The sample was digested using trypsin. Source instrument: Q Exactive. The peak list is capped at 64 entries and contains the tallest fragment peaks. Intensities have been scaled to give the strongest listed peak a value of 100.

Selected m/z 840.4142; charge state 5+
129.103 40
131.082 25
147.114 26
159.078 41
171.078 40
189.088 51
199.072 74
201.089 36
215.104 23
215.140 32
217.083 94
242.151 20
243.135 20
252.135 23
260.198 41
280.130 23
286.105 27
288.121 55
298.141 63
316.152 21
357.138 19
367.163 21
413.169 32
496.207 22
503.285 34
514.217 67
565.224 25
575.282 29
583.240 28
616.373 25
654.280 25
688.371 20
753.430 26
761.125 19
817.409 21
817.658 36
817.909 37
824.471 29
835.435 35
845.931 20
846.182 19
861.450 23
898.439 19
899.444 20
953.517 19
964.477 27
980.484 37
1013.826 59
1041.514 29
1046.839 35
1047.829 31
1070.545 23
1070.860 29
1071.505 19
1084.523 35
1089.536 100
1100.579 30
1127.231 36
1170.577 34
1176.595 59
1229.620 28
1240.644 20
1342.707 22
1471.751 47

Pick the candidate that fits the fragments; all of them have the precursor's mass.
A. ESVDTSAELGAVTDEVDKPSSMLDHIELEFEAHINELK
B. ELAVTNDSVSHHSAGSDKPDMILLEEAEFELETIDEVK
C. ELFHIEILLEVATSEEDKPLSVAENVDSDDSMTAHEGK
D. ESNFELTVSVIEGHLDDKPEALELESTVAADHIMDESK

The answer is ESVDTSAELGAVTDEVDKPSSMLDHIELEFEAHINELK, option A.

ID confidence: very strong, 99%
Identified fragments:
- 147.114: y1
- 260.198: y2
- 503.285: y4
- 616.373: y5
- 753.430: y6
- 824.471: y7
- 953.517: y8
- 1100.579: y9
- 1229.620: y10
- 1342.707: y11
- 1471.751: y12
- 861.450: y14++
- 1084.523: y18++
- 1176.595: y20++
- 1240.644: y21++
- 1013.826: y26+++
- 1046.839: y27+++
- 1070.545: y28+++
- 1089.536: y29+++
- 1127.231: y30+++
- 217.083: b2
- 316.152: b3
- 129.103: y1-H2O
- 243.135: y4-H2O++
- 199.072: b2-H2O
- 298.141: b3-H2O
- 413.169: b4-H2O
- 514.217: b5-H2O
- 189.088: a2
- 131.082: internal SA-CO
- 159.078: internal SA
- 201.089: internal AE
- 215.104: internal VD
- 242.151: internal LGA
- 288.121: internal SAE